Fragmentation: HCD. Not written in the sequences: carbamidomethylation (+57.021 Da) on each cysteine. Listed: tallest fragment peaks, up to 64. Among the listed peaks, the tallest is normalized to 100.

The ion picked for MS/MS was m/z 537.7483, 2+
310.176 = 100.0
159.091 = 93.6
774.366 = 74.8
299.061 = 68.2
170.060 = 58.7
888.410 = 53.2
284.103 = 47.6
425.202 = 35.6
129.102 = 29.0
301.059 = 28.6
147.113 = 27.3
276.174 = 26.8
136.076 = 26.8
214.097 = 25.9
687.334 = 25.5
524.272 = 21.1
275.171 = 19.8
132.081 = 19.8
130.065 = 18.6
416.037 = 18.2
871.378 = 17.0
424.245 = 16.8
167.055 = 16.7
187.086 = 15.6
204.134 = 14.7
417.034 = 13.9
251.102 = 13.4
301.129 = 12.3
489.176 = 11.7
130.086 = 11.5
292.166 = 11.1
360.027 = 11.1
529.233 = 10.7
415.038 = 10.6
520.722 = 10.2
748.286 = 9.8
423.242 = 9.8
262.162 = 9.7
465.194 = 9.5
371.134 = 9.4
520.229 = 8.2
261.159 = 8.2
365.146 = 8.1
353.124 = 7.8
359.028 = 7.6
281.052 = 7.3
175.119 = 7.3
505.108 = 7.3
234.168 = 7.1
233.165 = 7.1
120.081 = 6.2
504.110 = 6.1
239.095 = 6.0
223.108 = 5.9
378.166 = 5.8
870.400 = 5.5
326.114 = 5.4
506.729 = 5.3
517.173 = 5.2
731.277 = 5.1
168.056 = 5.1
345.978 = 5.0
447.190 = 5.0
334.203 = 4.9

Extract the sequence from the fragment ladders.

Given a precursor m/z of 537.7483 and a charge of 2+, the neutral mass equals 1073.482 Da.

From a start of water plus a proton (19.018), the y ions read from the C-terminal end:
y1 147.113: +128.095 = K
y2 310.176: +163.063 = Y
y3 425.202: +115.026 = D
y4 524.272: +99.070 = V
y5 687.334: +163.062 = Y
y6 774.366: +87.032 = S
y7 888.410: +114.044 = N
From the last y ion up to MH+: 186.08 = W

Result: WNSYVDYK, 1073.482 Da (calculated).

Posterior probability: 99%
Annotated peaks: 310.18 is y2, 159.09 is immonium W, 774.37 is y6, 888.41 is y7, 284.10 is b2-NH3, 425.20 is y3, 129.10 is y1-H2O, 147.11 is y1, 136.08 is immonium Y, 687.33 is y5, 524.27 is y4, 871.38 is y7-NH3, 251.10 is int(SY), 301.13 is b2, 130.09 is y1-NH3, 292.17 is y2-H2O, 529.23 is prec-NH3²⁺, 748.29 is b6-NH3, 465.19 is int(SYVD), 371.13 is b3-NH3, 365.15 is int(NSY), 223.11 is int(SY-CO), 378.17 is int(YVD), 870.40 is y7-H2O